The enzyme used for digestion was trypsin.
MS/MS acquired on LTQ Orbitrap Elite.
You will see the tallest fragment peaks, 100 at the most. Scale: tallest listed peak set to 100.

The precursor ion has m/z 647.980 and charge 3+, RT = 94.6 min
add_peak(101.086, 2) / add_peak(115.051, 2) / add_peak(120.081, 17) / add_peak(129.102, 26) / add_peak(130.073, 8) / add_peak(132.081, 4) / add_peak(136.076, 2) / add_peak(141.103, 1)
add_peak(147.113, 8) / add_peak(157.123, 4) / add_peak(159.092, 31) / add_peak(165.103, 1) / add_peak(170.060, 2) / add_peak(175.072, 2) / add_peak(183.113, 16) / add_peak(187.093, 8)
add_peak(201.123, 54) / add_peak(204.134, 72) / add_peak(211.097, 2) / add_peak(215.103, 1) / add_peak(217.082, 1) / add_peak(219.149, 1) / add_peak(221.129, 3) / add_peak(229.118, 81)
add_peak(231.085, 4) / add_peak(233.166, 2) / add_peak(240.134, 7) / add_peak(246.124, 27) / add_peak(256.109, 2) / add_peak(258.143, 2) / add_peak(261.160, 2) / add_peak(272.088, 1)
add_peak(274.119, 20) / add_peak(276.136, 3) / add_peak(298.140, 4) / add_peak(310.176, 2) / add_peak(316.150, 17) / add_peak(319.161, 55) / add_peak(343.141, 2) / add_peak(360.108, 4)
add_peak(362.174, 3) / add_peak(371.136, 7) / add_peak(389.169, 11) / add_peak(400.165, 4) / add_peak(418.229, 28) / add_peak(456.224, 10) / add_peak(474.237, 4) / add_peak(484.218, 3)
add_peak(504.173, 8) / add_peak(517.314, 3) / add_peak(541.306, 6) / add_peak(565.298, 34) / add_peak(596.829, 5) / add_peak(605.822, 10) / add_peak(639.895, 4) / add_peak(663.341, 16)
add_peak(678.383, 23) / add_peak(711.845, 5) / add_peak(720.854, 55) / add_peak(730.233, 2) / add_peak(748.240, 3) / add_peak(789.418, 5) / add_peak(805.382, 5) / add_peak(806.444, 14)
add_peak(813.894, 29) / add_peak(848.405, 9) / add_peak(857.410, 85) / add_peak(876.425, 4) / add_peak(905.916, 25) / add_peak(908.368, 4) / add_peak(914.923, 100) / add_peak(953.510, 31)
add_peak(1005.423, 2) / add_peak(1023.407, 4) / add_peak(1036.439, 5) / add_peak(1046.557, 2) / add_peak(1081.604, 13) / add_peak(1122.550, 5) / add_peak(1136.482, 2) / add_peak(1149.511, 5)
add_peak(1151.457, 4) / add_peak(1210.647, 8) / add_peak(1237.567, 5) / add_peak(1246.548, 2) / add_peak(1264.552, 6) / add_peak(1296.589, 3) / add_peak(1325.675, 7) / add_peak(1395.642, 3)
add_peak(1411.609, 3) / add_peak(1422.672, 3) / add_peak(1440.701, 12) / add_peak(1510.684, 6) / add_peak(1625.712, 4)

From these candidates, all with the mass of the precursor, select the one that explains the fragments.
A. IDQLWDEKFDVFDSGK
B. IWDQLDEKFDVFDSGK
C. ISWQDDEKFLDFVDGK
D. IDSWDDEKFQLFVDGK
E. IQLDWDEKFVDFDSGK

Pick D, IDSWDDEKFQLFVDGK. Tally of matched b and y ions: 5 for A, 3 for B, 8 for C, 23 for D and 3 for E.

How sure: 0.99
Assigned peaks: immonium F 120.08; y1-18 129.10; y1 147.11; immonium W 159.09; a2 201.12; y2 204.13; internal VD 215.10; b2 229.12; internal LF-28 233.17; internal EK-18 240.13; internal SW-28 246.12; internal SW-18 256.11; internal EK 258.14; internal LF 261.16; internal SW 274.12; internal FQ 276.14; b3-18 298.14; b3 316.15; y3 319.16; internal FVD 362.17; y4 418.23; b4-18 484.22; internal DSWD 504.17; internal KFQL 517.31; y9(2+) 541.31; y5 565.30; y10(2+) 605.82; y11(2+) 663.34; y6 678.38; y12-18(2+) 711.85; y12(2+) 720.85; y7-17 789.42; y13-17(2+) 805.38; y7 806.44; y13(2+) 813.89; y14-18(2+) 848.41; y14(2+) 857.41; y15-18(2+) 905.92; y15(2+) 914.92; y8 953.51; y9 1081.60; b9 1136.48; y10 1210.65; b10-18 1246.55; b10 1264.55; y11 1325.68; y12 1440.70